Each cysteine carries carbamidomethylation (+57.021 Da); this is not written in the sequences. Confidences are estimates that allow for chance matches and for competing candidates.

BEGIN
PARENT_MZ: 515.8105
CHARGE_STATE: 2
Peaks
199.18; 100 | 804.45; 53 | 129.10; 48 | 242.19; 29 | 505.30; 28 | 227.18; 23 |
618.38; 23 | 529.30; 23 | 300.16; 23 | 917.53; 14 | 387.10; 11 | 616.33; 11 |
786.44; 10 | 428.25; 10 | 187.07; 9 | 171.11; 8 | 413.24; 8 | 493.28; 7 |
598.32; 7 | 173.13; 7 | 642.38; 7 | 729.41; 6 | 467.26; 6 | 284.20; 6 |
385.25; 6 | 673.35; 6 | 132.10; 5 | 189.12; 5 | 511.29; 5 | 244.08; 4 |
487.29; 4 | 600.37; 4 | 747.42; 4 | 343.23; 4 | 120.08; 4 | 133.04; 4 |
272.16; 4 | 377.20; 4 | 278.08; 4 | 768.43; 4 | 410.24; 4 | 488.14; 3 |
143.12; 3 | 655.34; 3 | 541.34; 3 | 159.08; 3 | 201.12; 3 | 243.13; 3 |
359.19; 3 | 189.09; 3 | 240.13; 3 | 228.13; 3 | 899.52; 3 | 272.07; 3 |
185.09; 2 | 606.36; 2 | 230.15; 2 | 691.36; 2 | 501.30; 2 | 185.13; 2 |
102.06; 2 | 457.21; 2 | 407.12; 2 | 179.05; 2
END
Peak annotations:
| m/z | ion |
|---|---|
| 102.06 | immonium E |
| 132.10 | y1 |
| 159.08 | internal-GE-CO |
| 171.11 | y2-H2O |
| 187.07 | internal-GE |
| 189.09 | internal-TS |
| 189.12 | y2 |
| 199.18 | a2 |
| 227.18 | b2 |
| 230.15 | internal-KT |
| 242.19 | internal-LK |
| 243.13 | internal-EL |
| 284.20 | b3 |
| 300.16 | internal-LGE |
| 343.23 | internal-LKT |
| 359.19 | y4-H2O |
| 377.20 | y4 |
| 385.25 | a4 |
| 413.24 | b4 |
| 428.25 | internal-GELK |
| 487.29 | y5-H2O |
| 505.30 | y5 |
| 600.37 | y6-H2O |
| 618.38 | y6 |
| 729.41 | y7-H2O |
| 747.42 | y7 |
| 786.44 | y8-H2O |
| 804.45 | y8 |
| 899.52 | b9 |
| 917.53 | y9 |
Top candidate: ILGELKTSGL
Estimated confidence: 99%
Modifications: none
Formula: C46H83N11O15
Theoretical neutral mass: 1029.6070 Da
Precursor error: -0.5 ppm
Intensity explained: 66%
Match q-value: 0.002
Source protein: NADH dehydrogenase [ubiquinone] flavoprotein 1, mitochondrial (nuo-1, Q17880)
Position in protein: 87-96
Taxon: Caenorhabditis elegans
Neutral mass: 1029.606 Da

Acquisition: The sample was prepared from Caenorhabditis elegans. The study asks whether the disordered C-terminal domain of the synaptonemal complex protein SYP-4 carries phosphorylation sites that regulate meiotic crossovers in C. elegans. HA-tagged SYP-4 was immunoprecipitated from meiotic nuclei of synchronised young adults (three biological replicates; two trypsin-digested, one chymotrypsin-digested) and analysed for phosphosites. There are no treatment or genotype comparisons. Meiotic nuclei isolated from young adults; anti-HA immunoprecipitation of SYP-4::HA, SDS-PAGE, in-gel trypsin or chymotrypsin digestion; nanoLC C18 (HSS T3) coupled to Orbitrap Fusion Lumos, positive mode, data-dependent MS/MS; Mascot search with phospho (STY). Sample details: strain: syp-4::ha(ie29); gfp::cosa-1(meIs8); genotype: HA-tagged SYP-4, GFP-tagged COSA-1; material: meiotic nuclei from germline; time: young adult (48 hours after L1); medium: peptone-enriched nematode growth medium with E. coli OP50; treatment: bait: anti-HA antibody (SYP-4::HA); extract: anti-HA immunoprecipitation, in-gel digestion. The peptides result from digestion with chymotrypsin.